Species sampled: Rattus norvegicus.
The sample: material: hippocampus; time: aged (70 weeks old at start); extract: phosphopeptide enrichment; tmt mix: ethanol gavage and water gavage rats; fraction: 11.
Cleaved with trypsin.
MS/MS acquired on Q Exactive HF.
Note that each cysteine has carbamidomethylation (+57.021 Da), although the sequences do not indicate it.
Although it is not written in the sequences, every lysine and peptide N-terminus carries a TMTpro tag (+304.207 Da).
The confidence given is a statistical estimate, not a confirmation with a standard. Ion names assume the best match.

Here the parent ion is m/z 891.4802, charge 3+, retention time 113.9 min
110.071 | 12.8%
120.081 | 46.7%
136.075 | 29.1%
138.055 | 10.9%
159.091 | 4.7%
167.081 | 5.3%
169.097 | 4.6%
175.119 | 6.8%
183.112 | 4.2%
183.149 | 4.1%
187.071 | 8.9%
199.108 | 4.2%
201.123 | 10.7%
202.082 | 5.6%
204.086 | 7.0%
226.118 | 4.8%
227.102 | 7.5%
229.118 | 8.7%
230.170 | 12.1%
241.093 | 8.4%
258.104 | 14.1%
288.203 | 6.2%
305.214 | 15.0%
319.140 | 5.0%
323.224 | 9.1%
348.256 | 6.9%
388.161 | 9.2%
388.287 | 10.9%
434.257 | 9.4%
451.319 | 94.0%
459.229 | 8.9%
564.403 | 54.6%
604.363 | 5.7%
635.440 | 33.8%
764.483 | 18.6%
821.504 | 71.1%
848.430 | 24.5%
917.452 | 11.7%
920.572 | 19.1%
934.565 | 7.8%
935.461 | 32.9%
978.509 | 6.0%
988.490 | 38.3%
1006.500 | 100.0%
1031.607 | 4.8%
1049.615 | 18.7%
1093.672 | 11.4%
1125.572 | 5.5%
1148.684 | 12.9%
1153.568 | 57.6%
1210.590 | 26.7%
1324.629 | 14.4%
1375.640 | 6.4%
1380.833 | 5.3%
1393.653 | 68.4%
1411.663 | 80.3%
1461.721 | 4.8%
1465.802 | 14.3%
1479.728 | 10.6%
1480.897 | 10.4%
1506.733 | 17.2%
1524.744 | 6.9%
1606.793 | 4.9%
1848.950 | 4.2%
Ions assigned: 120.081 = imm F, 183.112 = SL-H2O internal, 187.071 = GE internal, 201.123 = SL internal, 202.082 = NS internal, 229.118 = VE internal, 305.214 = cleaved tag, 319.140 = FGN internal, 434.257 = b1, 451.319 = y1, 564.403 = y2, 604.363 = b3, 635.440 = y3, 764.483 = y4, 821.504 = y5, 848.430 = b5, 917.452 = b6-H2O, 920.572 = y6, 935.461 = b6, 978.509 = a7, 988.490 = b7-H2O, 1006.500 = b7, 1031.607 = y7-H2O, 1049.615 = y7, 1125.572 = a8, 1148.684 = y8, 1153.568 = b8, 1210.590 = b9, 1324.629 = b10, 1393.653 = b11-H2O, 1411.663 = b11, 1506.733 = b12-H2O, 1524.744 = b12, 1606.793 = b13-NH3
Ranking:
  ELGEDSAFGNSLVEVGEALK (almost certain)
Modifications: only the fixed ones
Elemental formula: C105[13C]14H192N24[15N]4O40
Calculated mass: 2671.4202 Da
Intensity explained: 78%
Bond coverage: 17 of 19
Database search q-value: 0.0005
From protein: Endophilin-A3 (Sh3gl3, O35180)
Position in protein: 103-122
Species: Rattus norvegicus
Precursor neutral mass: 2671.419 Da